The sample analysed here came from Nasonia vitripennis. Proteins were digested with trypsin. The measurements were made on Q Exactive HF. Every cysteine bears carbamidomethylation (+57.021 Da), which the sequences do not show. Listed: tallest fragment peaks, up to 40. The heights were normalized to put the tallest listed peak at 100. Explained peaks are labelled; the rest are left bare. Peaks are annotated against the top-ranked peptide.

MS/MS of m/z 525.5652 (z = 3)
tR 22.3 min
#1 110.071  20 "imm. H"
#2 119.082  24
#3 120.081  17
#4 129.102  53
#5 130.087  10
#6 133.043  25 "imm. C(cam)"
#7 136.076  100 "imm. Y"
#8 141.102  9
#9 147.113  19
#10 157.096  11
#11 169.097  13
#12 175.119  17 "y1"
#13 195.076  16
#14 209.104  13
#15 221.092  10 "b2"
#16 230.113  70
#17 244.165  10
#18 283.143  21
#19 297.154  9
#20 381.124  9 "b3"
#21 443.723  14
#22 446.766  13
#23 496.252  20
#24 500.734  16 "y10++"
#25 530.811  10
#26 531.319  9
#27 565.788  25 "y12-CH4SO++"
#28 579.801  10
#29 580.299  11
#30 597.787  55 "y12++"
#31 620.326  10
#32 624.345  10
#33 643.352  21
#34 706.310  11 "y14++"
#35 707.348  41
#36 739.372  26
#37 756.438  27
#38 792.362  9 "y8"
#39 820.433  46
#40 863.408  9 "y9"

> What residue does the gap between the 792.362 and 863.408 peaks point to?
They sit 71.046 apart, and that matches alanine (A) (residue mass 71.037).

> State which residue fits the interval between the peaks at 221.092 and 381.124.
Observed difference: 160.032. Matching residue: cysteine (C) with carbamidomethylation. Residue mass: 160.031.

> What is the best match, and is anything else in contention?
1. YGCPPHAGGGIGM(+15.99)ER (confidence 0.99)